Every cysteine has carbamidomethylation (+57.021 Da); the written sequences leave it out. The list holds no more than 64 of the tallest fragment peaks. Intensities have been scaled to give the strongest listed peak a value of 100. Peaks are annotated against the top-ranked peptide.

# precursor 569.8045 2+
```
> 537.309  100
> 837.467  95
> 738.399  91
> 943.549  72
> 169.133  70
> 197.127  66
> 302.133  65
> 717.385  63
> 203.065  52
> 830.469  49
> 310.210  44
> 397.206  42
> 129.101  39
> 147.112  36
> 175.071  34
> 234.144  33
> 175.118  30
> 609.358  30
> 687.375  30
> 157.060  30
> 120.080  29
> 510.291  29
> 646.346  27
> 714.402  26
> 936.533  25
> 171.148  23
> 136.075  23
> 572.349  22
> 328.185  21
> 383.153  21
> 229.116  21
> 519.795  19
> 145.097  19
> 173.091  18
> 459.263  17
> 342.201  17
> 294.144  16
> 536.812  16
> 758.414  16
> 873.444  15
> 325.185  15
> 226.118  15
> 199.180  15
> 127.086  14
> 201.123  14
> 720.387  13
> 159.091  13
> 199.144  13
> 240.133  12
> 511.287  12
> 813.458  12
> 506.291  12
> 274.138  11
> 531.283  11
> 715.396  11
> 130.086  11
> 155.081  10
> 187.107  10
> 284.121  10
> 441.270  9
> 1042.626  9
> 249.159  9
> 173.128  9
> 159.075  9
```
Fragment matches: 147.112 = y(1), 234.144 = y(2), 397.206 = y(3), 510.291 = y(4), 609.358 = y(5), 738.399 = y(6), 837.467 = y(7), 936.533 = y(8), 203.065 = b(2), 302.133 = b(3), 129.101 = y(1)-18, 130.086 = y(1)-17, 720.387 = y(6)-18, 284.121 = b(3)-18, 175.071 = a(2), 274.138 = a(3), 328.185 = internal-VVE, 342.201 = internal-EVL, 441.270 = internal-VEVL, 136.075 = immonium Y
Hits: {"SDVVEVLYSK": "99%"}
Modifications: none
Formula: C51H83N11O18
Calculated mass: 1137.5918 Da
Precursor error: +2.4 ppm
Matched intensity: 39%
Order not fixed by the main ion series: S1-D2

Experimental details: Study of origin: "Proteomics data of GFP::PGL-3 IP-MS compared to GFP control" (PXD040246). The analysed material came from Caenorhabditis elegans. Sample conditions: material: embryos; treatment: heat stress (26 °C); extract: GFP-Trap immunoprecipitation. The proteins were cleaved with trypsin. Acquired on Orbitrap Exploris 480 with HCD.